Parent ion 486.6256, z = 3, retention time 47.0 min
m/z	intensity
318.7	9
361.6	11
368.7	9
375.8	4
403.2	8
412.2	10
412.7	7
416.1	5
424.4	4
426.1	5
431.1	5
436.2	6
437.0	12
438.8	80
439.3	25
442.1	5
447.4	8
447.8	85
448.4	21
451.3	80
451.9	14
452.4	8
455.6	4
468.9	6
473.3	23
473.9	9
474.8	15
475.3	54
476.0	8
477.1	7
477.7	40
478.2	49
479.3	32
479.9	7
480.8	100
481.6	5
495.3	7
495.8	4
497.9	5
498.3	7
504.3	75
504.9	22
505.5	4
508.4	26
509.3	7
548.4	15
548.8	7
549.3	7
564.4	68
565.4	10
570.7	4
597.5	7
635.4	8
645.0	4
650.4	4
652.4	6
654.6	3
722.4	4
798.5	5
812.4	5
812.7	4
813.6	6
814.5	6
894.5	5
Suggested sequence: (tmtpro)-AM(ox)AQTAIK(tmtpro) - very likely, 95%
Formula: C51[13C]14H114N12[15N]4O18S
Precursor mass error: -1.3 ppm
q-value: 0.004
Source protein: CUGBP Elav-like family member 1 (CELF1, Q92879)
Protein's organism: Homo sapiens
Fragment matches:
ion	m/z
precursor-18(3+)	480.8
b6(2+)	447.8
y1	451.3
b6-18(2+)	438.8
b7(2+)	504.3
y2	564.4
b4(2+)	361.6
y2 M+1	565.4
b5(2+)	412.2
y4(2+)	368.7
y3	635.4
b6	894.5
b4	722.4

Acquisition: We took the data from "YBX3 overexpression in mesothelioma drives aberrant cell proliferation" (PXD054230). Sample organism: Homo sapiens. Recorded for this sample: material: cultured cells; extract: OOPS interface (RNA-bound proteins); mixed conditions: mesothelioma patient-derived cell lines 7T, 8T, 13T and healthy primary control cells. Protein digestion was performed with trypsin. Instrument used: Orbitrap Fusion Lumos. Fragmentation used: CID. Fragment masses are of low resolution, good to about 0.5 m/z.